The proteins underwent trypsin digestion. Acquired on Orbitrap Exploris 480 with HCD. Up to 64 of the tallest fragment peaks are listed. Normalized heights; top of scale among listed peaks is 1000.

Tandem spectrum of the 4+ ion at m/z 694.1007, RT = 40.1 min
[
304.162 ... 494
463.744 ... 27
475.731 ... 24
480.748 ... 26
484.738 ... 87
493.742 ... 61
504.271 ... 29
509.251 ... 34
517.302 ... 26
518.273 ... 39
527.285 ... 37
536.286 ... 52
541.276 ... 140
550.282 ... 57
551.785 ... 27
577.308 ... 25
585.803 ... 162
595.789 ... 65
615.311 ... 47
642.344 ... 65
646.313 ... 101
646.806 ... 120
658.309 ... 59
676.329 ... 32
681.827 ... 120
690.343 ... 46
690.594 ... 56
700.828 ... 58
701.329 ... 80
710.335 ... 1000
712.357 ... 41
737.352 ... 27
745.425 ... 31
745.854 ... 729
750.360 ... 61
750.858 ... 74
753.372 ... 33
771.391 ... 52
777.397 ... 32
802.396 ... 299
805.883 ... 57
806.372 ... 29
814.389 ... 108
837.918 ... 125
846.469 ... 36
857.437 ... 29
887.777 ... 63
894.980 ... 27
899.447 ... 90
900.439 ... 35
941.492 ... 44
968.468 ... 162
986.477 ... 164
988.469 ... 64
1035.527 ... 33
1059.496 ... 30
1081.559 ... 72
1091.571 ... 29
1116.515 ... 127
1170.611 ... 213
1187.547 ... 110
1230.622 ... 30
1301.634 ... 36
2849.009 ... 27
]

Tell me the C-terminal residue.
Arginine, written R.

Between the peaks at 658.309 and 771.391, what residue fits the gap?
With a residue mass of 113.084, leucine or isoleucine (L/I) matches the gap of 113.082.

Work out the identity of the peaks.
| m/z | ion |
|---|---|
| 304.162 | y2 +ER |
| 615.311 | y5 +PVD |
| 595.789 | y10 2+ |
| 646.313 | y11 2+ +T |
| 681.827 | y12 2+ +A |
| 710.335 | y13 2+ +G |
| 745.854 | y14 2+ +A |
| 802.396 | y15 2+ +L |
| 837.918 | y16 2+ +A |
| 658.309 | b5 |
| 771.391 | b6 +L |
| 899.447 | b8 +GA |
| 986.477 | b9 +S |
| 493.742 | b9 2+ |
| 550.282 | b10 2+ +L |
| 1170.611 | b11 +A |
| 585.803 | b11 2+ |
| 642.344 | b12 2+ +L |
| 941.492 | y8-H2O |
| 701.329 | y13-H2O 2+ |
| 737.352 | y14-NH3 2+ |
| 753.372 | b6-H2O |
| 968.468 | b9-H2O |
| 484.738 | b9-H2O 2+ |
| 1081.559 | b10-H2O |
| 541.276 | b10-H2O 2+ |

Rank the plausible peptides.
EFMHLLGASLALAGATAC[+57.0215]STRPVDER
Match confidence: high
Close rivals: none close

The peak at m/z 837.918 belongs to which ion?
For m/z 837.918, the assignment is y16 2+: the last 16 residues (ALAGATACSTRPVDER), charge 2+.

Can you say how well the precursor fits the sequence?
Since the calculated m/z is 694.0995, the error works out to +1.8 ppm.